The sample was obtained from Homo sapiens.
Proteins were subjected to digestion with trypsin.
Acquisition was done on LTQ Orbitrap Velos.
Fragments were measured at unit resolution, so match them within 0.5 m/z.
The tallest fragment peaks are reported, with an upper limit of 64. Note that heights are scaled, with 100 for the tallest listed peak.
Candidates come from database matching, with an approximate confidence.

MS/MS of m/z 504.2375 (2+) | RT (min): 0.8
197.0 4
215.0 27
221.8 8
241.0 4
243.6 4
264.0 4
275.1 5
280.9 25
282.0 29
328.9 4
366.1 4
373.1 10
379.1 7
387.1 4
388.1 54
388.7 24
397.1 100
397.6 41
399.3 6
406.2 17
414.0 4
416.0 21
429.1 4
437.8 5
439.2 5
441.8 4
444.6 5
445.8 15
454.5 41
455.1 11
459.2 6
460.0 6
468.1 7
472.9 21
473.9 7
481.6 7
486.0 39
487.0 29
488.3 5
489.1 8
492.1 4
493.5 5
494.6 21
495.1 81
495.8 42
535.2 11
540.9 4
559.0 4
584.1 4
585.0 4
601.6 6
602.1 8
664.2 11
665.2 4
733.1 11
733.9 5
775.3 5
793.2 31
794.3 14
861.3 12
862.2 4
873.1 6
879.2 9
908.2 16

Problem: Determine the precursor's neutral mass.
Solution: The expression (m/z − 1.00728) × 2 evaluates to 1006.460 Da.

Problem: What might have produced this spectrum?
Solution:
1. VDEEEMKK, 99%

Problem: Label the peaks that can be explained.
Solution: 197.0 [b2-H2O]; 215.0 [b2]; 275.1 [y2]; 388.1 [y3-H2O or y6-H2O++]; 397.1 [y6++]; 406.2 [y3]; 454.5 [y7++]; 472.9 [b4]; 473.9 [b4 isotope]; 495.1 [prec-H2O++]; 535.2 [y4]; 584.1 [b5-H2O]; 602.1 [b5]; 664.2 [y5]; 665.2 [y5 isotope]; 733.1 [b6]; 775.3 [y6-H2O]; 793.2 [y6]; 794.3 [y6 isotope]; 861.3 [b7]; 862.2 [b7 isotope]; 908.2 [y7]

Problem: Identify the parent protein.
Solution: Inter-alpha-trypsin inhibitor heavy chain H1 (ITIH1, P19827), residues 542 to 549.

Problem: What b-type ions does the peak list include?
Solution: b2, b4, b5, b6 and b7.